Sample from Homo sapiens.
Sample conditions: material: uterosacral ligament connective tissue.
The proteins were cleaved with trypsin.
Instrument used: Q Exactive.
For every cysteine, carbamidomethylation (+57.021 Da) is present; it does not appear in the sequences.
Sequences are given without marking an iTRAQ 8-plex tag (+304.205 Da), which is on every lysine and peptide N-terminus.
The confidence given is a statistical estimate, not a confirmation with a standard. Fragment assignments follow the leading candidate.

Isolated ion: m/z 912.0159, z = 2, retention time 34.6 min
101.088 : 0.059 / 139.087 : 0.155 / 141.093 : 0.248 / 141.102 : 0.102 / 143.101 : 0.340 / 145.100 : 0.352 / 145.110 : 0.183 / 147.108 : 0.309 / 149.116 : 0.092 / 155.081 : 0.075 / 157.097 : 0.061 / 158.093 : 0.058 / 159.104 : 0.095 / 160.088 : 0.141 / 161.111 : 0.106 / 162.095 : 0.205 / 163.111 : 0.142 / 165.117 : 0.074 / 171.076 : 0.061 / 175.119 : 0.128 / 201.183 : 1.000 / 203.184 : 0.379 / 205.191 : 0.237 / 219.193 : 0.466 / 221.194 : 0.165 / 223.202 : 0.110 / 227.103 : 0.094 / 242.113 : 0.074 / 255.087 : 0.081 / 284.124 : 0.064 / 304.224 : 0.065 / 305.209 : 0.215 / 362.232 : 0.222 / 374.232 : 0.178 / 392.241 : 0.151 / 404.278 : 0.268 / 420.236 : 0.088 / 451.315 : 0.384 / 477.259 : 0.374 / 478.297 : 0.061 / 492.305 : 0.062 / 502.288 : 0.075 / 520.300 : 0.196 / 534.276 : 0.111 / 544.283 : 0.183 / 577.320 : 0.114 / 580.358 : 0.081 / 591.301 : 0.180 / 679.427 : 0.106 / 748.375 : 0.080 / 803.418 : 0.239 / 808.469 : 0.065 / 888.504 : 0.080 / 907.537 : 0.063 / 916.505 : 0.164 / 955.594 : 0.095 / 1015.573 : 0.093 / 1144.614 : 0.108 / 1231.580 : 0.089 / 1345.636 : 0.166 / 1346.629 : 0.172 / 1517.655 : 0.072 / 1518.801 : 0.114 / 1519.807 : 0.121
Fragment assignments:
451.315,y1 +K
580.358,y2 +E
679.427,y3 +V
808.469,y4 +E
907.537,y5 +V
392.241,b1 +S
520.300,b2 +Q
577.320,b3 +G
803.418,b5 +PE
916.505,b6 +I
1015.573,b7 +V
1144.614,b8 +E
502.288,b2-H2O
492.305,a2
888.504,a6
305.209,intact tag
Rank 1: SQGPEIVEVEK
ID confidence: 99%
PTMs: only the fixed ones
Molecular formula: C66[13C]14H135N19[15N]2O26
Monoisotopic mass: 1822.0298 Da
Error: -6.9 ppm
Intensity explained: 21%
Bond coverage: 9 of 10
Neutral mass: 1822.017 Da